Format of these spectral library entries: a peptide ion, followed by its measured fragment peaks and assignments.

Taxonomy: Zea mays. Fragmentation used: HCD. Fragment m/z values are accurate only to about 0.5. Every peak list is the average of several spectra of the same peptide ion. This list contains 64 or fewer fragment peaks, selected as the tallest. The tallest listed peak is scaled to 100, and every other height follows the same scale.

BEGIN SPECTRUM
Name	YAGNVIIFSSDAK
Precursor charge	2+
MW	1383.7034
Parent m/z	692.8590
Product m/z;intensity;annotation
172.12;14;
175.10;10;
183.20;11;
199.24;6;
200.21;4;
207.18;67;a2
218.19;22;y2
235.16;44;b2
243.16;14;
290.17;5;
292.18;10;b3
297.23;8;
303.26;3;
361.21;24;
389.19;17;b4-NH3
394.30;4;
410.33;9;
420.30;14;y4
438.31;8;
460.32;30;
461.29;6;
474.31;5;
477.32;13;a5
480.34;5;
487.40;2;b5-H2O
488.31;18;b5-NH3
505.33;17;b5
506.38;20;
507.34;48;y5
508.45;26;
509.36;4;
523.42;2;
573.38;13;
585.35;2;
601.41;9;b6-NH3
605.45;9;
606.46;13;
621.39;4;
636.39;5;y6-H2O
654.43;57;y6
655.43;15;y6 M+1
767.49;80;y7
768.50;20;y7 M+1
846.58;5;
862.56;5;y8-H2O
880.59;100;y8
881.56;29;y8 M+1
890.55;5;
917.61;5;
918.62;11;
919.61;5;
938.63;2;
979.65;22;y9
980.65;8;y9 M+1
1014.66;12;
1015.65;39;
1016.67;22;
1093.71;8;y10
1111.81;3;
1113.69;9;
1150.67;38;y11
1151.71;16;y11 M+1
1221.69;11;y12
1222.73;4;y12 M+1
END SPECTRUM
Assignment confidence: confident, 99%

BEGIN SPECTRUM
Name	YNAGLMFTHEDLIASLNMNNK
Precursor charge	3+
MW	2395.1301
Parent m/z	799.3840
Product m/z;intensity;annotation
129.39;31;
130.13;16;
135.96;100;
147.20;18;y1
159.11;23;
175.23;12;
183.18;23;
185.16;22;
186.11;11;
187.16;15;
197.19;13;
201.24;15;
211.15;24;
215.10;13;
226.18;18;
233.15;31;
244.23;13;y2-NH3
261.23;32;y2
278.16;40;b2
315.19;16;
324.25;15;
349.17;14;b3
358.21;12;
361.21;15;
375.21;26;y3
389.33;16;
474.30;16;
489.33;13;y4-NH3
620.43;22;y5
630.40;12;
631.56;12;b11-H2O++
633.49;14;
684.58;14;
693.54;25;
733.55;17;y6
740.47;12;
744.50;17;b13-H2O++
761.50;24;
820.54;35;y7
821.55;14;y7 M+1
822.60;15;
832.66;23;b15++
833.73;14;
874.54;22;
890.64;18;
891.56;57;y8
892.64;19;y8 M+1
939.72;17;y16++
958.58;12;
1004.65;19;y9
1005.60;16;
1008.55;31;
1024.82;13;y18++
1029.73;15;
1060.40;26;y19++
1062.67;26;
1116.74;12;b20-H2O++
1117.71;21;y10
1118.67;14;y10 M+1
1171.62;29;
1175.69;21;
1279.61;12;b11
1385.92;14;
1392.73;17;b12
END SPECTRUM
Assignment confidence: confident, 99%